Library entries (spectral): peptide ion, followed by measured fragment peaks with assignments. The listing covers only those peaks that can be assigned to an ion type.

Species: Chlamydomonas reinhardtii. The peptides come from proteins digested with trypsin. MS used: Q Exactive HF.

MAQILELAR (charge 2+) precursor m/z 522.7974
331.144 14 (b3)
359.239 14 (y3)
412.755 9 (y7-H2O++)
488.289 30 (y4)
601.365 100 (y5)
714.451 70 (y6)
825.473 33 (y7-NH3)
842.510 45 (y7)
913.545 27 (y8)
P(correct): 99%

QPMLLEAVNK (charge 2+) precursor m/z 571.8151
129.102 26 (y1-H2O)
130.087 6 (y1-NH3)
143.118 6 (internal AV-CO)
147.113 11 (y1)
171.113 6 (internal AV)
209.092 13 (b2-NH3)
226.119 12 (b2)
244.129 9 (y2-NH3)
261.156 24 (y2)
314.172 11 (internal LEA)
340.132 68 (b3-NH3)
360.224 11 (y3)
431.262 17 (y4)
560.306 40 (y5)
562.811 22 (p-H2O++)
673.387 46 (y6)
694.359 73 (b6-H2O)
765.395 100 (b7-H2O)
P(correct): 99%